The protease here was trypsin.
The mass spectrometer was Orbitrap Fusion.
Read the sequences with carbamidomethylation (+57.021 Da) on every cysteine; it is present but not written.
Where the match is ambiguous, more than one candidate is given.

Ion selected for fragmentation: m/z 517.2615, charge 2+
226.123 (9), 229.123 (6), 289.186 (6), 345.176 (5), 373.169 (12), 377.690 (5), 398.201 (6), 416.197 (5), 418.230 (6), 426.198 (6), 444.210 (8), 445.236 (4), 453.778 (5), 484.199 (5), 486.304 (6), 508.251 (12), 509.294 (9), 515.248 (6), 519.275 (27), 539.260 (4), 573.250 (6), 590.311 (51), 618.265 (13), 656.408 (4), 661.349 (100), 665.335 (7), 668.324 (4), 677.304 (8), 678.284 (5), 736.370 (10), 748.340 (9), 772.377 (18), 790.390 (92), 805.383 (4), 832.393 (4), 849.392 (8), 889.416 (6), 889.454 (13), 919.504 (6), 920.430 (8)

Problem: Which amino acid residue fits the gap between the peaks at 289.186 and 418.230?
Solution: With a residue mass of 129.043, glutamate (E) matches the gap of 129.044.

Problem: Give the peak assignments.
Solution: 289.19 y3 | 418.23 y4 | 519.28 y5 | 590.31 y6 | 661.35 y7 | 790.39 y8 | 889.45 y9 | 445.24 y9²⁺ | 373.17 b4 | 444.21 b5 | 515.25 b6 | 772.38 y8-H2O | 426.20 b5-H2O | 345.18 a4 | 508.25 prec-H2O²⁺

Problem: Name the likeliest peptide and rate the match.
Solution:
1) GSVEAATEAAK, 0.99
Further peaks fit a co-eluting peptide: IATAGSVDDGK, charge 2, m/z 517.26; its peaks: 677.30 y7 | 748.34 y8 | 849.39 y9 | 920.43 y10